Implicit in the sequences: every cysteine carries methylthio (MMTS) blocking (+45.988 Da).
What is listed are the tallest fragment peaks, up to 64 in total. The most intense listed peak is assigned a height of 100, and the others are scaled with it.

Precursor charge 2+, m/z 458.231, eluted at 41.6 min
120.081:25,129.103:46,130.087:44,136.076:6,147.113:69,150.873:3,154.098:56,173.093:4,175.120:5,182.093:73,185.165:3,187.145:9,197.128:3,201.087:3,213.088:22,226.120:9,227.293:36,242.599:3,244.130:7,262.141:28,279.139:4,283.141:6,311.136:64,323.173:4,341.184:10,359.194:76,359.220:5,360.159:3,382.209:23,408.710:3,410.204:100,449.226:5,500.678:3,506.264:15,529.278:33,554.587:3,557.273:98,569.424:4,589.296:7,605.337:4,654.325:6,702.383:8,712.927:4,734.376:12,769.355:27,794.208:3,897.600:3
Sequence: QAE[Dehydrated]VFPDK 25% / something unlisted 75%
Identified fragments: y1 147.113, y2 262.141, y3 359.194, y4 506.264, y5 605.337, b3 311.136, b4 410.204, b5 557.273, b6 654.325, b7 769.355, y1-H2O 129.103, y1-NH3 130.087, y2-H2O 244.130, y3-H2O 341.184, b2-H2O 182.093, a3 283.141, a4 382.209, a5 529.278, prec-H2O 2+ 449.226, internal-PD 213.088, internal-FPD 360.159, imm. F 120.081

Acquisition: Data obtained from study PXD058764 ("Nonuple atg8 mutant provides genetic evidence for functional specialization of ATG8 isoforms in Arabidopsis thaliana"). Organism of origin: Arabidopsis thaliana. Conditions of this sample: strain: Col-0; material: seedlings, 7-day-old; extract: streptavidin pull-down of biotinylated proteins, on-bead trypsin digest. The proteins underwent trypsin digestion. Mass spectrometer Orbitrap Exploris 480, fragmentation HCD.